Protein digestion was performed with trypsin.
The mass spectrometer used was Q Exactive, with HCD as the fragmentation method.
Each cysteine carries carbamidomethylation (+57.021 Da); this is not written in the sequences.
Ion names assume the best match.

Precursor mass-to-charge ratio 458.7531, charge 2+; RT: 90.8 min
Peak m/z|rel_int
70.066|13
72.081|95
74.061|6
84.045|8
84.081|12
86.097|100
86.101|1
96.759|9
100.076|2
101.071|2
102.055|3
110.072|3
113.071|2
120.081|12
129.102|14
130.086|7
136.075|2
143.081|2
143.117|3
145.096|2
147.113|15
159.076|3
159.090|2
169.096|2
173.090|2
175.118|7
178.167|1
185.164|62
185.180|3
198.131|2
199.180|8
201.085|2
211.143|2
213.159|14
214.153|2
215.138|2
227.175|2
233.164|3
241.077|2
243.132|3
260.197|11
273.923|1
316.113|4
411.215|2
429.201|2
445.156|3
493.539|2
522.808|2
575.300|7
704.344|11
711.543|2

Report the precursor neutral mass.
The value is 915.492 Da, the product of (m/z − 1.00728) and 2.

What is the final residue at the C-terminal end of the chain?
The residue is lysine (K).

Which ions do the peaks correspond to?
ion	m/z
L/I immonium	86.097
V immonium	72.081
a(2)	185.164
y(1)	147.113
y(1)-18	129.102
b(2)	213.159
K-17 immonium	84.081
y(2)	260.197
y(6)	704.344
E-18 immonium	84.045
y(5)	575.300
y(1)-17	130.086
EDA internal	316.113
E immonium	102.055
LE internal	243.132
EDAE internal	445.156
LE-28 internal	215.138
AE internal	201.085
AE-28 internal	173.090

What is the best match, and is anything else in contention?
VLEDAELK [good, 95%]

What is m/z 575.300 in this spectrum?
Ion: y(5). m/z: 575.300. Corresponds to the last 5 residues (DAELK), charge 1+.

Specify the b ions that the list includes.
b2.

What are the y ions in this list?
y1, y2, y5 and y6.

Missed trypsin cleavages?
There are none.